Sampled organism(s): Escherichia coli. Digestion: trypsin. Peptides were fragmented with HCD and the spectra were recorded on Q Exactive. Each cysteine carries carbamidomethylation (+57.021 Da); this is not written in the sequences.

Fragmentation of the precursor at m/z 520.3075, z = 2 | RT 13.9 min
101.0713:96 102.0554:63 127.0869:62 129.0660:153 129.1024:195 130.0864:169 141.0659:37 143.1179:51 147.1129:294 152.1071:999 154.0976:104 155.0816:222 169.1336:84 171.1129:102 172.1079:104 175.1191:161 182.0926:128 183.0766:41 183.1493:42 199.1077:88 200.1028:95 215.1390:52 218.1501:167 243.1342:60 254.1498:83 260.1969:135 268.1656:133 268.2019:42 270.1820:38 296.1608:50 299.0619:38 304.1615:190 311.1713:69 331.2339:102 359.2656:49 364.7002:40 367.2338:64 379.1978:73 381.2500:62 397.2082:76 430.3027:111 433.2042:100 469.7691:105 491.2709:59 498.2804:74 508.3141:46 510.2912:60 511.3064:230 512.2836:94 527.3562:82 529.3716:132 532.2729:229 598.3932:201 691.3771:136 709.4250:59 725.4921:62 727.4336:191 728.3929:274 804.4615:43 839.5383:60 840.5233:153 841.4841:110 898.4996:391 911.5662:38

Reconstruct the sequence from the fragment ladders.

The precursor's neutral mass is 1038.600 Da, given m/z 520.3075 and charge 2+.

y-ion ladder, read starting at the C-terminus, from H2O plus a proton (19.018):
y1 147.1129: +128.0951 = K
y2 218.1501: +71.0372 = A
y3 331.2339: +113.0838 = L/I
y ion 527.3562: +196.1223 = a gap that fits P + V (order open)
y ion 598.3932: +71.0370 = A
y ion 727.4336: +129.0404 = E
y ion 840.5233: +113.0897 = L/I
MH+ exceeds the last y ion by 199.08, corresponding to a gap that fits A + Q (order open)

What the steps support is [199.08 Da]LEA[196.1223 Da]LAK; they leave the rest open. I and L are not distinguished.

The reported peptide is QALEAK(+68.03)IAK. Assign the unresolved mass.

199.08: QA, 199.096 by calculation
196.1223: K(+68.03), 196.121 by calculation
Calculated mass 1038.607 Da; observed 1038.600 Da.

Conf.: good
Fragment matches:
mz,ion
101.0713,a1
102.0554,Imm-E
129.1024,y1-H2O
130.0864,y1-NH3
147.1129,y1
172.1079,a2
182.0926,b2-H2O
183.0766,b2-NH3
200.1028,b2
218.1501,y2
296.1608,b3-NH3
331.2339,y3
379.1978,internal-EAK(+68.03)-H2O
381.2500,internal-AK(+68.03)I
397.2082,internal-EAK(+68.03)
510.2912,internal-LEAK(+68.03)
511.3064,parent-H2O(2+)
527.3562,y4
598.3932,y5
691.3771,b6-H2O
709.4250,y6-H2O
727.4336,y6
804.4615,b7-H2O
840.5233,y7